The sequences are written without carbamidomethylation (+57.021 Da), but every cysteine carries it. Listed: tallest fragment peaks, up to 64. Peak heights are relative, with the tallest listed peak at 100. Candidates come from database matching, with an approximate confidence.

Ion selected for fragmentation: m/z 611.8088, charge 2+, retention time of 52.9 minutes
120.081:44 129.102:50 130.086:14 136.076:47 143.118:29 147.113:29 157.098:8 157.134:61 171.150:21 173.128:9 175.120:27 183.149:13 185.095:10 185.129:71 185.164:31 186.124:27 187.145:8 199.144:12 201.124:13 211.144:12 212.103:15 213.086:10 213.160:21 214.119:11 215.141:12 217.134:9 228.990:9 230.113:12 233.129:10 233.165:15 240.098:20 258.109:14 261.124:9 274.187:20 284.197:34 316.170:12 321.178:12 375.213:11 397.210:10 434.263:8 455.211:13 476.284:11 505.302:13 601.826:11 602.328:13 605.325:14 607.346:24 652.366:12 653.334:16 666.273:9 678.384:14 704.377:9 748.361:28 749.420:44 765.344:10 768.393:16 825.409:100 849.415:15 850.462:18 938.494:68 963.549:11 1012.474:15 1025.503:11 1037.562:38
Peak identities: imm(F) 120.08, imm(Y) 136.08, y1+ 175.12, a2+ 183.15, b2+ 211.14, y2+ 274.19, y6+ 748.36, y7+ 849.42, y8+ 1012.47
Best match: LPYTPDFDVR - 0.99
Molecular formula: C57H83N13O17
Monoisotopic mass: 1221.6030 Da
Precursor mass error: +0.0 ppm
Bonds covered: 5 of 9
Neutral mass: 1221.603 Da

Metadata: Protease: trypsin. MS instrument: Orbitrap Exploris 480 | fragmentation: HCD.